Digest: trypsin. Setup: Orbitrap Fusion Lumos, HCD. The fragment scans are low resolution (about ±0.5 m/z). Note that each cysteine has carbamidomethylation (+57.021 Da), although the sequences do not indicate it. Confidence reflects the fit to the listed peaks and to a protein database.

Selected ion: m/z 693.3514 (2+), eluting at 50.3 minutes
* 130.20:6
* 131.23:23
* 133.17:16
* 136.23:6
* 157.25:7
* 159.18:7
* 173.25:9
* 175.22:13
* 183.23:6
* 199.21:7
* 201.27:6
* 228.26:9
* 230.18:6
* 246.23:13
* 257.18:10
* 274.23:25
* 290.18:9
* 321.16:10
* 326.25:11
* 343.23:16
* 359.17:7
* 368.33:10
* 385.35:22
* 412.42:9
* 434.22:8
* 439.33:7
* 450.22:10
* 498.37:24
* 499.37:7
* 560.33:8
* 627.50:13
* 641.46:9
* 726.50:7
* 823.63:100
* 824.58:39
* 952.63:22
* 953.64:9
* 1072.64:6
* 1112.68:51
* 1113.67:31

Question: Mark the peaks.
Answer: 157.25 -> y1-H2O, 175.22 -> y1, 246.23 -> a2, 257.18 -> b2-NH3, 274.23 -> b2, 368.33 -> y3-NH3, 385.35 -> y3, 412.42 -> y7²⁺, 434.22 -> b3, 498.37 -> y4, 499.37 -> y4 13C, 627.50 -> y5, 726.50 -> y6, 823.63 -> y7, 824.58 -> y7 13C, 952.63 -> y8, 953.64 -> y8 13C, 1112.68 -> y9, 1113.67 -> y9 13C

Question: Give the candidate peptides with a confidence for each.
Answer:
* LCCEPVELPIR - very strong

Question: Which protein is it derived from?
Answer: Uncharacterized protein (Tb09.160.3050, Q38F97), residues 144 to 154.

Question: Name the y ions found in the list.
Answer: y1, y3, y4, y5, y6, y7, y8 and y9.

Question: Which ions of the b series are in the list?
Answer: b2 and b3.